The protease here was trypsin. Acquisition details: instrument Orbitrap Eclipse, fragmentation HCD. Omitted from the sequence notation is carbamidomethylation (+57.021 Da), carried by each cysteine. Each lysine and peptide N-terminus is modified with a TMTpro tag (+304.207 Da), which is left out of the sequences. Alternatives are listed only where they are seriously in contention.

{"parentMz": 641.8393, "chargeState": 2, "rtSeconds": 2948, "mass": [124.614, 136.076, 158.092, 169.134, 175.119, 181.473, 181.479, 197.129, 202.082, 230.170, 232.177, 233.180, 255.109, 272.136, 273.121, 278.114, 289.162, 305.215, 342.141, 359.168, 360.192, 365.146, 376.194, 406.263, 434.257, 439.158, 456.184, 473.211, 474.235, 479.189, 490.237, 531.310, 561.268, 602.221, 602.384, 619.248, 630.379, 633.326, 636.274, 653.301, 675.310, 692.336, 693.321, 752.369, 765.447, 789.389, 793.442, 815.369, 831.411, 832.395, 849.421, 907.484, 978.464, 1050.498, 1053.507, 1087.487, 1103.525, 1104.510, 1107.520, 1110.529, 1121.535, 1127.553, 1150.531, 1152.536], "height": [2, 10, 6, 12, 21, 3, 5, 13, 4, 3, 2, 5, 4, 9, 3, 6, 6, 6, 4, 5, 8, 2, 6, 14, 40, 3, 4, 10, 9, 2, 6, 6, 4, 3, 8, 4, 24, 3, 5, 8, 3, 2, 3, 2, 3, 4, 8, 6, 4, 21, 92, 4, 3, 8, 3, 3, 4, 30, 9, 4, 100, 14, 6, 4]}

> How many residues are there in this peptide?
8 amino acid residues.

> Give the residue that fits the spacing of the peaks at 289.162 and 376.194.
That is a gap of 87.032, so it matches serine (S) (residue mass 87.032).

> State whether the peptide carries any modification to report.
Nope.

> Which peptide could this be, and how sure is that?
EPVYNSNR (high, 99%)

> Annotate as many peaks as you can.
  136.076 Y immonium
  158.092 y1-NH3
  169.134 int PV-CO
  175.119 y1
  197.129 int PV
  202.082 int NS
  272.136 y2-NH3
  278.114 int YN
  289.162 y2
  305.215 cleaved tag
  359.168 y3-NH3
  360.192 int PVY
  365.146 int YNS
  376.194 y3
  406.263 a1
  434.257 b1
  473.211 y4-NH3
  474.235 int PVYN
  479.189 int YNSN
  490.237 y4
  531.310 b2
  561.268 int PVYNS
  602.384 a3
  630.379 b3
  633.326 p-NH3²⁺
  636.274 y5-NH3
  653.301 y5
  675.310 int PVYNSN
  752.369 y6
  765.447 a4
  793.442 b4
  831.411 y7-H2O
  832.395 y7-NH3
  849.421 y7
  907.484 b5

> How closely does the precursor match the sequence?
The error is +0.2 ppm relative to the theoretical m/z of 641.8392.

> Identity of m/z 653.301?
What appears at m/z 653.301 is y5, namely the last 5 residues (YNSNR), charge 1+.